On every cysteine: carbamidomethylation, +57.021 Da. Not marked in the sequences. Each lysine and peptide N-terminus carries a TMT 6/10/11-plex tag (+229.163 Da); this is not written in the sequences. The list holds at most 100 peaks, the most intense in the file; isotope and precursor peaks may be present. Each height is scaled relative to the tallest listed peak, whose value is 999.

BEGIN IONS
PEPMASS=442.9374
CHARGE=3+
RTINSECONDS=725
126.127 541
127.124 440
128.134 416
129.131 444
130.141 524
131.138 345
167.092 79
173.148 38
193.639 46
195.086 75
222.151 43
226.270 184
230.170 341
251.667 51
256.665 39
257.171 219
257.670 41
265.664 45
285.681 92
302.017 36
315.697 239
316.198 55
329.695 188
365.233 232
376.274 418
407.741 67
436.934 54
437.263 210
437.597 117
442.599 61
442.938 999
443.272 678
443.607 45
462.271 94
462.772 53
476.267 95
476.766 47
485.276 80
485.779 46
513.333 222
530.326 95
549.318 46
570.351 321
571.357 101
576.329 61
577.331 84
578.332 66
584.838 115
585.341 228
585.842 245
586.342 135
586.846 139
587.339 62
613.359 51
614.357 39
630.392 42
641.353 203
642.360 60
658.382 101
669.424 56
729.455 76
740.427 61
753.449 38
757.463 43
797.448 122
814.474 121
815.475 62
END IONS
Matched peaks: 376.274 [y1 +K], 513.333 [y2 +H], 257.171 [y2²⁺], 570.351 [y3 +G], 285.681 [y3²⁺], 669.424 [y4 +V], 193.639 [b1²⁺ +R], 222.151 [b2²⁺ +G], 530.326 [b3 +S], 265.664 [b3²⁺], 658.382 [b4 +Q], 329.695 [b4²⁺], 757.463 [b5 +V], 814.474 [b6 +G], 407.741 [b6²⁺], 476.267 [b7²⁺ +H], 462.271 [y7-H2O²⁺], 256.665 [b3-H2O²⁺], 641.353 [b4-NH3], 740.427 [b5-NH3], 797.448 [b6-NH3], 630.392 [a4], 729.455 [a5], 436.934 [precursor-H2O³⁺], 437.263 [precursor-NH3³⁺], 442.938 [precursor³⁺], 167.092 [internal GH-CO], 195.086 [internal GH], 230.170 [intact tag], 126.127 [reporter ion], 127.124 [reporter ion], 128.134 [reporter ion], 129.131 [reporter ion], 130.141 [reporter ion], 131.138 [reporter ion], 257.670 [y2²⁺ isotope], 437.597 [precursor-NH3³⁺ isotope], 443.272 [precursor³⁺ isotope], 443.607 [precursor³⁺ 2nd isotope], 462.772 [y7-H2O²⁺ isotope], 476.766 [b7²⁺ isotope], 571.357 [y3 isotope], 642.360 [b4-NH3 isotope], 815.475 [b6 isotope]
Candidate peptides:
1. RGSQVGHK	firm, 99%
Chemical formula: C51[13C]8H101N17[15N]2O15 | Theoretical neutral mass: 1325.7934 Da | Precursor mass error: -2.3 ppm | Organism: Homo sapiens | Neutral mass: 1325.790 Da | Residues whose order the peaks leave open: none

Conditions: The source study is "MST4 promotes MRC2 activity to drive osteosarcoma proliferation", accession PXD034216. The sample was sourced from Homo sapiens. Experimental condition: strain: SaOS-2; material: osteosarcoma cells; tmt mix: MST4 overexpression and empty vector control, three replicates each. The protease here was trypsin. Spectra were acquired by HCD fragmentation; the instrument was Orbitrap Fusion.